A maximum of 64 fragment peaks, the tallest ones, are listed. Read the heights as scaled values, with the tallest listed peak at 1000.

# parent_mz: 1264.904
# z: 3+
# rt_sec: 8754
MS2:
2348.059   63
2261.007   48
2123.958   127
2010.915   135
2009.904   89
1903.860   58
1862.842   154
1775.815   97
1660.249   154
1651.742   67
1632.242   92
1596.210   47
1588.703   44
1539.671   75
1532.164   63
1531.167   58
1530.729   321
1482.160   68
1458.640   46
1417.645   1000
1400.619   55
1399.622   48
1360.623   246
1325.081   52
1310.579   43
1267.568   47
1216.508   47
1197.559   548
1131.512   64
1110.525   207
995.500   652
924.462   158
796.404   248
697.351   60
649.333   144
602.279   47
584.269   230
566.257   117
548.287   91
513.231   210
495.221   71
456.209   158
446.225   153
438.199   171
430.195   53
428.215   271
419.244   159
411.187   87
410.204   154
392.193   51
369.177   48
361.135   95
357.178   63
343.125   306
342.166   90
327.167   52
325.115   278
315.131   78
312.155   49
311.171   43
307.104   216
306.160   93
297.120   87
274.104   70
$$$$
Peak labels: {"y2 +MR": 306.160, "y3 +L": 419.244, "y4 +E": 548.287, "y5 +T": 649.333, "y6 +F": 796.404, "y7 +Q": 924.462, "y8 +A": 995.500, "y9 +D": 1110.525, "y10 +S": 1197.559, "y11 +Y": 1360.623, "y12 +G": 1417.645, "y13 +L": 1530.729, "y15 +NM": 1775.815, "y16 +S": 1862.842, "y17 +F": 2009.904, "y18 +N": 2123.958, "y19 +H": 2261.007, "y20 +S": 2348.059, "y21 2+ +W": 1267.568, "y22 2+ +D": 1325.081, "y25 2+ +SNL": 1482.160, "y26 2+ +D": 1539.671, "y27 2+ +I": 1596.210, "y29 2+ +GA": 1660.249, "b3 +EGS": 274.104, "b4 +S": 361.135, "b7 +IGA": 602.279, "y12-NH3": 1400.619, "y26-NH3 2+": 1531.167, "b4-H2O": 343.125, "b5-H2O": 456.209, "b6-H2O": 513.231, "b7-H2O": 584.269, "b8-H2O": 697.351, "b16-H2O": 1651.742, "internal DAQ": 315.131, "internal GAID": 357.178, "internal IDSN": 430.195, "y17 13C": 2010.915}
Best candidate: EGSSIGAIDSNLDWSHNFSNMLGYSDAQFTELMR, probability 99%
Elemental formula: C163H242N44O57S2
Monoisotopic mass: 3791.6832 Da
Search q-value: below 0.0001
Species: Dicentrarchus labrax

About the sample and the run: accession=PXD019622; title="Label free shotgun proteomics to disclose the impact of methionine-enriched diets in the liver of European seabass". The sample analysed here came from Dicentrarchus labrax. Recorded for this sample: material: liver; time: 85 days of feeding. Digested with trypsin. Instrument | Q Exactive.